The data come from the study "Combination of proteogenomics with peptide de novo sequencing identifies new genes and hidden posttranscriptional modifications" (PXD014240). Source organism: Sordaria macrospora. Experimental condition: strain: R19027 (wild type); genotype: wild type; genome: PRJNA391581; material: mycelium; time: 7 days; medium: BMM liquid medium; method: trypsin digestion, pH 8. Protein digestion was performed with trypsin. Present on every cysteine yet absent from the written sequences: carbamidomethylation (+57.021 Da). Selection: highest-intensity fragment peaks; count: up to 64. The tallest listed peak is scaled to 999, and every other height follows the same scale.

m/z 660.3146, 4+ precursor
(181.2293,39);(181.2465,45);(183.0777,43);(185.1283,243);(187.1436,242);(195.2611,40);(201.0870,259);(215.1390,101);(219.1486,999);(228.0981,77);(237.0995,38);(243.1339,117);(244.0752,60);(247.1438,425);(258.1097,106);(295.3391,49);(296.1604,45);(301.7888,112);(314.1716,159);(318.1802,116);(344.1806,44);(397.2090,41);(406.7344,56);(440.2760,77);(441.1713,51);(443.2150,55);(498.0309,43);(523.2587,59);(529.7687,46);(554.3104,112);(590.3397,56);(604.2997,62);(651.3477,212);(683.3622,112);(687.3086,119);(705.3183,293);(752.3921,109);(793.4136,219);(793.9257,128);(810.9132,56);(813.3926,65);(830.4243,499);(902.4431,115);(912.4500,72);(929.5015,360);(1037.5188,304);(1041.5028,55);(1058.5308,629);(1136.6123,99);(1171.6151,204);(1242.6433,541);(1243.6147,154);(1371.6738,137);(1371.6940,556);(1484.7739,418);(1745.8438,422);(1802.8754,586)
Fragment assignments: 440.2760 y3, 554.3104 y4, 683.3622 y5, 830.4243 y6, 929.5015 y7, 1058.5308 y8, 529.7687 y8²⁺, 1171.6151 y9, 1242.6433 y10, 1371.6940 y11, 1484.7739 y12, 793.4136 y13²⁺, 1745.8438 y14, 1802.8754 y15, 247.1438 b2, 318.1802 b3, 705.3183 b7, 813.3926 y6-NH3, 912.4500 y7-NH3, 1041.5028 y8-NH3, 687.3086 b7-H2O, 219.1486 a2, 185.1283 AI internal, 187.1436 TL-CO internal, 201.0870 AE internal, 215.1390 TL internal, 243.1339 LE internal, 296.1604 LEA-H2O internal, 314.1716 LEA internal, 344.1806 TLE internal
Matches:
* FVAEGSNMGCTLEAIEVFENHRK - 0.99
Molecular formula: C113H176N32O37S2
Monoisotopic mass: 2637.2316 Da
Mass error: -0.9 ppm
Protein match: Glutamate dehydrogenase (SMACR_07546, A0A8S9A0U9)
Protein positions: 332-354
Precursor neutral mass: 2637.229 Da